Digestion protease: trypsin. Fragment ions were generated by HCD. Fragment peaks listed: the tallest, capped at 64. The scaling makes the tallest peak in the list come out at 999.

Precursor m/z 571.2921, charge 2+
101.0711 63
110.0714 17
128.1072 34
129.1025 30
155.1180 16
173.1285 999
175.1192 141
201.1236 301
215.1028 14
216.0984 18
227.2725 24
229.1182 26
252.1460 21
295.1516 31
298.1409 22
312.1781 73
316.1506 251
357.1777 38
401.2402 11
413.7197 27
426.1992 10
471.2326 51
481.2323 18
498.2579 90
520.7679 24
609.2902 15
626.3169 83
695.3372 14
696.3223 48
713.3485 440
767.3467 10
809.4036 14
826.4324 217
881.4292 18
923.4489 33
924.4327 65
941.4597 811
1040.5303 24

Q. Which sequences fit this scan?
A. TVDISQWHR [0.99]

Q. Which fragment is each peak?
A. 175.1192 (y1) | 312.1781 (y2) | 498.2579 (y3) | 626.3169 (y4) | 713.3485 (y5) | 357.1777 (y5^2) | 826.4324 (y6) | 413.7197 (y6^2) | 941.4597 (y7) | 471.2326 (y7^2) | 1040.5303 (y8) | 520.7679 (y8^2) | 201.1236 (b2) | 316.1506 (b3) | 295.1516 (y2-NH3) | 481.2323 (y3-NH3) | 609.2902 (y4-NH3) | 695.3372 (y5-H2O) | 696.3223 (y5-NH3) | 809.4036 (y6-NH3) | 923.4489 (y7-H2O) | 924.4327 (y7-NH3) | 298.1409 (b3-H2O) | 173.1285 (a2) | 215.1028 (int VD) | 216.0984 (int SQ) | 229.1182 (int DI) | 101.0711 (imm Q) | 110.0714 (imm H)